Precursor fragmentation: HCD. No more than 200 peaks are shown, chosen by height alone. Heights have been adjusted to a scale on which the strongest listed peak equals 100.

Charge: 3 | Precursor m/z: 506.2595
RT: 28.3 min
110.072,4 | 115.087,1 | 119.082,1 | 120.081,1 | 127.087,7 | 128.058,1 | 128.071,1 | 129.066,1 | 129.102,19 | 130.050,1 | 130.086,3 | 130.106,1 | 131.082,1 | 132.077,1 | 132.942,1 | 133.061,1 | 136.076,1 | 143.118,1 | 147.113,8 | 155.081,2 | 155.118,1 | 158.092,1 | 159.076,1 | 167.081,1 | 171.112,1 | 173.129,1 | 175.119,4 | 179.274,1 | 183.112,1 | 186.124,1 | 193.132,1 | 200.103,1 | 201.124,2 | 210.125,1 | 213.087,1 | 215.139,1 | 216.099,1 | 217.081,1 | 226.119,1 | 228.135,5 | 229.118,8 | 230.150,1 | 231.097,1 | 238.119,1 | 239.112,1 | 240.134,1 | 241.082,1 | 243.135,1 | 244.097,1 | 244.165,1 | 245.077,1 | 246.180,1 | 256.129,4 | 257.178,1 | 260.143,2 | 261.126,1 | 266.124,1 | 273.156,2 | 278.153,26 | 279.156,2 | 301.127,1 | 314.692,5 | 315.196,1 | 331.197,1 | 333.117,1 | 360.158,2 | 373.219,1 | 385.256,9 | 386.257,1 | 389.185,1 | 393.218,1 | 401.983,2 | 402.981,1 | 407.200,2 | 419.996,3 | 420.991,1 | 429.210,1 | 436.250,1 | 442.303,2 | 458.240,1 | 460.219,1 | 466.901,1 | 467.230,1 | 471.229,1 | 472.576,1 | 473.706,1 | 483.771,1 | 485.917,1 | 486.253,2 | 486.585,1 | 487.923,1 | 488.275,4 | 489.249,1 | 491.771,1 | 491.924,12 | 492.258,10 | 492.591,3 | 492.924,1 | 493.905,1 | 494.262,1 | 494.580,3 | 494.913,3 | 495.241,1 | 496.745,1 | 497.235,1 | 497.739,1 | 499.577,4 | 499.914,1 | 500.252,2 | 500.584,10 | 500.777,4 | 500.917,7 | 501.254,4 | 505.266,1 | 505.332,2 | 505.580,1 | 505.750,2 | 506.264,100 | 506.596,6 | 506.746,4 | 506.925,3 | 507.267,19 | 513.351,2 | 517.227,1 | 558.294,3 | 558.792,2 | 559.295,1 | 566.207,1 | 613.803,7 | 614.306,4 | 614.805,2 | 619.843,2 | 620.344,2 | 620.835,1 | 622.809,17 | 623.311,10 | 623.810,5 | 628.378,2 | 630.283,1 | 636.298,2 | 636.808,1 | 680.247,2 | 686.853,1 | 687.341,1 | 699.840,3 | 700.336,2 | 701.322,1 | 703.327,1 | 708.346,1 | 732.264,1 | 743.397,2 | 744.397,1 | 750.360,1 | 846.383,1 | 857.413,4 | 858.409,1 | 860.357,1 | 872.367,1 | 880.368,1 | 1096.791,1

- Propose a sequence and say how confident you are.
  [+43.0058]-TKEDEKDDKPIR [confident]

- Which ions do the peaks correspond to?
  158.092 (y1-NH3) | 175.119 (y1) | 193.132 (y3²⁺) | 256.129 (b2-NH3) | 257.178 (y4²⁺) | 273.156 (b2) | 314.692 (y5²⁺) | 315.196 (y5²⁺ iso1) | 385.256 (y3) | 386.257 (y3 iso1) | 436.250 (y7²⁺) | 458.240 (y11³⁺) | 491.771 (y8-H2O²⁺) | 500.252 (precursor-H2O³⁺) | 500.584 (precursor-NH3³⁺) | 500.777 (y8²⁺) | 500.917 (precursor-NH3³⁺ iso1) | 501.254 (precursor-NH3³⁺ iso2) | 513.351 (y4) | 517.227 (b4) | 558.294 (y9²⁺) | 558.792 (y9²⁺ iso1) | 559.295 (y9²⁺ iso2) | 613.803 (y10-H2O²⁺) | 614.306 (y10-H2O²⁺ iso1) | 614.805 (y10-H2O²⁺ iso2) | 622.809 (y10²⁺) | 623.311 (y10²⁺ iso1) | 623.810 (y10²⁺ iso2) | 628.378 (y5) | 686.853 (y11²⁺) | 743.397 (y6) | 744.397 (y6 iso1) | 872.367 (b7-NH3)